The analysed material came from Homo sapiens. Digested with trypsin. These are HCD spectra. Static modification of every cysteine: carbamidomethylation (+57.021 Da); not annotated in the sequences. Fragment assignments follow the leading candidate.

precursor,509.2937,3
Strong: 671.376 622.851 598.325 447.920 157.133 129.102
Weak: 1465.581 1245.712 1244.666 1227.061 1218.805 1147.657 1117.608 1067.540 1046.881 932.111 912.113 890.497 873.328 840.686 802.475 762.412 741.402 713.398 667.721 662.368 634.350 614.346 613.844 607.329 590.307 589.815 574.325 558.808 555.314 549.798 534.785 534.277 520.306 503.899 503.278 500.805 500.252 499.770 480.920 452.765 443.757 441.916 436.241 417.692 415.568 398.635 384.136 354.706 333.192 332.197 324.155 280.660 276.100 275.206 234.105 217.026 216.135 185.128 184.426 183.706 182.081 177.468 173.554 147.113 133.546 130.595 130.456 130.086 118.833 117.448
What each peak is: y1 +K 147.113, y2 +K 275.206, y5 +TGS 520.306, y6 +N 634.350, y7 +Q 762.412, y8 +K 890.497, y10^2+ +EK 574.325, y11^2+ +P 622.851, y11^3+ 415.568, y12^2+ +P 671.376, y12^3+ 447.920, b2 +AL 185.128, y1-H2O 129.102, y1-NH3 130.086, y5-NH3 503.278, y11-H2O^2+ 613.844, y12-H2O^2+ 662.368, a2 157.133, int SK 216.135, int PPE 324.155, y11-H2O^2+ 13C 614.346
Peptide candidates:
1. ALPPEKKQNTGSKK - 0.99
Monoisotopic mass: 1524.8624 Da
Precursor error: -2.0 ppm
Share of listed intensity explained: 73%
Backbone bonds with an ion: 9 of 13